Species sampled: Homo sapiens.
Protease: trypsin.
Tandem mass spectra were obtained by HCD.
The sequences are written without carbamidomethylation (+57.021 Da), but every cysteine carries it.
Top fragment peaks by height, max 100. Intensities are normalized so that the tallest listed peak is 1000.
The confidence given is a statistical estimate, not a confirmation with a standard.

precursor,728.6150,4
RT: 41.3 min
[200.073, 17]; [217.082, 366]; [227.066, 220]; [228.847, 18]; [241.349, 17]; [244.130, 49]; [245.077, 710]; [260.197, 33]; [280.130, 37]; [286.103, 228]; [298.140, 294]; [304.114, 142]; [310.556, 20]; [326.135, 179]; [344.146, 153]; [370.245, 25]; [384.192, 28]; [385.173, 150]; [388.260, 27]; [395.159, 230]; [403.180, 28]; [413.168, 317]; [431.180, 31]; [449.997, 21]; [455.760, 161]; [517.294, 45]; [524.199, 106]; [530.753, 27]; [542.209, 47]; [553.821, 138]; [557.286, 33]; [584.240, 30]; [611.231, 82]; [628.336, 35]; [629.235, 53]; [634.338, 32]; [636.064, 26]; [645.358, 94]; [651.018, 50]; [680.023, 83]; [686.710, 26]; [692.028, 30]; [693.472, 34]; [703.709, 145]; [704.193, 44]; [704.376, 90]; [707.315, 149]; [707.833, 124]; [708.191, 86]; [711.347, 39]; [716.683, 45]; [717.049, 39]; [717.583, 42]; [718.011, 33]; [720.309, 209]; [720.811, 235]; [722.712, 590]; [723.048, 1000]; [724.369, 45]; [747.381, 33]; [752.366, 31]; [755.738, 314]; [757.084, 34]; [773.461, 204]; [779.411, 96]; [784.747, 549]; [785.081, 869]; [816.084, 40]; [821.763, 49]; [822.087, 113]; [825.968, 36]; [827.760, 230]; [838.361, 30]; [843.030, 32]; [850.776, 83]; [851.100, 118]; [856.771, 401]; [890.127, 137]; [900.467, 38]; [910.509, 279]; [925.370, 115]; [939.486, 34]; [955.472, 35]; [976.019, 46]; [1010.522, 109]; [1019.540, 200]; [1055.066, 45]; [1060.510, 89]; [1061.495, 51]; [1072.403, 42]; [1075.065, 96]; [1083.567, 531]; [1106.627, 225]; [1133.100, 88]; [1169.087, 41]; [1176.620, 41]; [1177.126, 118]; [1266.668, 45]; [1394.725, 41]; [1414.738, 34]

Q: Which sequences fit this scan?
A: EDVSESVGASGQRPVFCPVHKQEQLK [almost certain, 99%]

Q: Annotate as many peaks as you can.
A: 260.197 [y2+], 388.260 [y3+], 517.294 [y4+], 645.358 [y5+], 773.461 [y6+], 910.509 [y7+], 455.760 [y7++], 1106.627 [y9+], 553.821 [y9++], 1266.668 [y10+], 976.019 [y16++], 651.018 [y16+++], 1019.540 [y17++], 680.023 [y17+++], 1055.066 [y18++], 703.709 [y18+++], 1083.567 [y19++], 722.712 [y19+++], 1133.100 [y20++], 755.738 [y20+++], 1176.620 [y21++], 784.747 [y21+++], 827.760 [y22+++], 856.771 [y23+++], 245.077 [b2+], 344.146 [b3+], 431.180 [b4+], 370.245 [y3-H2O+], 628.336 [y5-NH3+], 1010.522 [y17-H2O++], 1075.065 [y19-NH3++], 227.066 [b2-H2O+], 326.135 [b3-H2O+], 413.168 [b4-H2O+], 542.209 [b5-H2O+], 629.235 [b6-H2O+], 1061.495 [b20-NH3++], 217.082 [a2+], 403.180 [a4+], 724.369 [prec-NH3++++], 244.130 [SVG internal], 286.103 [SES-H2O internal], 304.114 [SES internal], 723.048 [y19+++ iso1], 785.081 [y21+++ iso1]

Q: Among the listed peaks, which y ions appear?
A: y2, y3, y4, y5, y6, y7, y9, y10, y16, y17, y18, y19, y20, y21, y22 and y23.

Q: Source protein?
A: E3 ubiquitin-protein ligase TRIM33 (TRIM33, Q9UPN9), residues 260 to 285.

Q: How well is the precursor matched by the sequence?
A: That is an error of +0.5 ppm, since the calculated m/z is 728.6146.

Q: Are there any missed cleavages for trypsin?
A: The peptide has 1, after K21.